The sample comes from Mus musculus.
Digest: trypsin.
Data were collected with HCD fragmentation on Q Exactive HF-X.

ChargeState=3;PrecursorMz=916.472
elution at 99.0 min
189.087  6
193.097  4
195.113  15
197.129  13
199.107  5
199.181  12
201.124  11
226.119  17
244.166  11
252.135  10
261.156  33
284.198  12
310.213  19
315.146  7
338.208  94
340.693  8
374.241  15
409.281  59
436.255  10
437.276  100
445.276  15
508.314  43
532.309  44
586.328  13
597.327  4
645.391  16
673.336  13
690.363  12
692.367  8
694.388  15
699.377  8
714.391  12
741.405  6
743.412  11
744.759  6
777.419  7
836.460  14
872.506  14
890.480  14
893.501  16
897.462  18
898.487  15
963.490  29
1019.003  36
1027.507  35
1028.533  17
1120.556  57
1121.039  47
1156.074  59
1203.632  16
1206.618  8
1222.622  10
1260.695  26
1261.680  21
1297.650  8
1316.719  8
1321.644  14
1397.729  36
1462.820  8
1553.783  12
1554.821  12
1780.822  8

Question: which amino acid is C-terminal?
Lysine (K).

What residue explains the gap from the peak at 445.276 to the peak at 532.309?
The residue mass of serine (S) is 87.032, which matches the gap of 87.033.

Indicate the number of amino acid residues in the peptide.
25 residues long.

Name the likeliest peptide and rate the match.
[Gln->pyro-Glu]-QLLVAWQDQEGVHATTDNLISALNK 99%

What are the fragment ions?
{"197.129": "a2", "201.124": "int. IS", "261.156": "y2", "284.198": "int. LVA", "310.213": "a3", "315.146": "int. WQ", "338.208": "b3", "374.241": "y3", "409.281": "a4", "437.276": "b4", "445.276": "y4", "508.314": "b5", "532.309": "y5", "586.328": "y11-H2O++", "645.391": "y6", "690.363": "y13-H2O++", "694.388": "b6", "699.377": "y13++", "777.419": "y15++", "872.506": "y8", "897.462": "y17-NH3++", "963.490": "y18++", "1019.003": "y19-NH3++", "1027.507": "y19++", "1120.556": "y20++", "1156.074": "y21++", "1260.695": "y12", "1397.729": "y13"}

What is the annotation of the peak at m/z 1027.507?
The signal at m/z 1027.507 corresponds to y19++, namely the last 19 residues (QDQEGVHATTDNLISALNK), charge 2+.

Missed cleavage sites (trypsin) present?
None were missed.